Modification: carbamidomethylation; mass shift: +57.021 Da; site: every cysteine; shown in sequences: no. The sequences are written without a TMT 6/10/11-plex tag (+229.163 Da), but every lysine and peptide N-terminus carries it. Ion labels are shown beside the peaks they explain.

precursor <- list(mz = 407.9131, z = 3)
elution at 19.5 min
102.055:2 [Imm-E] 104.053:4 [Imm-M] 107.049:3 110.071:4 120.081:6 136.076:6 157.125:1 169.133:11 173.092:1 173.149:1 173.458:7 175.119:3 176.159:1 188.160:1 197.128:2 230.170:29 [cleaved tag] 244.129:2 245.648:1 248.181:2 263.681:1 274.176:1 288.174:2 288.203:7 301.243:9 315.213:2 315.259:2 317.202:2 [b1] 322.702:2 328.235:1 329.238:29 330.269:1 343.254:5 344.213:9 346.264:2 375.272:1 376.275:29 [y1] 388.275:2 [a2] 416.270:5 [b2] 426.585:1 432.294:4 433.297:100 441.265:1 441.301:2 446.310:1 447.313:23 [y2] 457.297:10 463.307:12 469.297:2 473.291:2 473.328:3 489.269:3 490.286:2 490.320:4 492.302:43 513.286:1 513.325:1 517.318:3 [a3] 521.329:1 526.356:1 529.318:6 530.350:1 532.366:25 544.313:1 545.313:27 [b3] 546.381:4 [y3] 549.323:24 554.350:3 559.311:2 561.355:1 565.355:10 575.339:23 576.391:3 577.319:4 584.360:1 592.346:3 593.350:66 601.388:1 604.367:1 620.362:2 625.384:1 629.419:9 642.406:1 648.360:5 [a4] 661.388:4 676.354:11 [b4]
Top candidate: SVEMVAK
Match confidence: very strong
Formula: C48[13C]8H98N10[15N]2O15S | Calculated monoisotopic mass: 1220.7204 Da | Precursor error: -2.4 ppm | Share of listed intensity explained: 22% | Species: Homo sapiens

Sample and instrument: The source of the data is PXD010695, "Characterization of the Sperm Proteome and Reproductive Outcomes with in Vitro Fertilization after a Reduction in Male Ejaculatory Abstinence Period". organism=Homo sapiens. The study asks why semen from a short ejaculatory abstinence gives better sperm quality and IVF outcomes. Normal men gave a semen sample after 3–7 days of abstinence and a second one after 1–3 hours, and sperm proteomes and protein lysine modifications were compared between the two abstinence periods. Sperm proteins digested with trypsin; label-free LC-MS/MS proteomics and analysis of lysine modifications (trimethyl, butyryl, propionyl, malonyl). Sample details: material: sperm from semen; clinical group: normal. The enzyme used for digestion was trypsin. Instrument: Orbitrap Fusion (fragmentation by HCD).